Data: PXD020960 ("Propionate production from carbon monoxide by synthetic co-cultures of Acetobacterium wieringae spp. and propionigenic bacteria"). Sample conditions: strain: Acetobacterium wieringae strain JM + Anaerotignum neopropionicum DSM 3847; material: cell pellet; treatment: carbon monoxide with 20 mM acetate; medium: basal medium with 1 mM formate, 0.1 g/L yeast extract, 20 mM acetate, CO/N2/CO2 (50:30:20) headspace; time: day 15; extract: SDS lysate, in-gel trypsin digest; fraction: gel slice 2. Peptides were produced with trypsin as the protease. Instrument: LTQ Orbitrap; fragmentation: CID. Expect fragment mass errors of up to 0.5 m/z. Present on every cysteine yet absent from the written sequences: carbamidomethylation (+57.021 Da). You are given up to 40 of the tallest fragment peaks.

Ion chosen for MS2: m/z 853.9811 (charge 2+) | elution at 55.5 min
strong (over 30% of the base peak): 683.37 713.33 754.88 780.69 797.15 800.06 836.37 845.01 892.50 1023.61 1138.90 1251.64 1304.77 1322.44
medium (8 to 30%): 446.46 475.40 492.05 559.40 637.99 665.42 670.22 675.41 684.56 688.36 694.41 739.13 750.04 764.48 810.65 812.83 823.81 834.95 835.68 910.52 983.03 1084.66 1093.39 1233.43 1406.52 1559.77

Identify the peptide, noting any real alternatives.
TVLIQELINNIATQH [confident]

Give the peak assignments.
665.42 y6-H2O, 683.37 y6, 684.56 y6 M+1, 688.36 y12-H2O^2+, 797.15 y7, 845.01 parent-H2O^2+, 892.50 b8-H2O, 910.52 y8 or b8, 1023.61 y9, 1251.64 b11, 1304.77 b12-H2O

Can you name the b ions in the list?
b11.

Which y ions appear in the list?
y6, y7 and y9.

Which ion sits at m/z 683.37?
m/z 683.37, ion y6, the last 6 residues (NIATQH), charge 1+.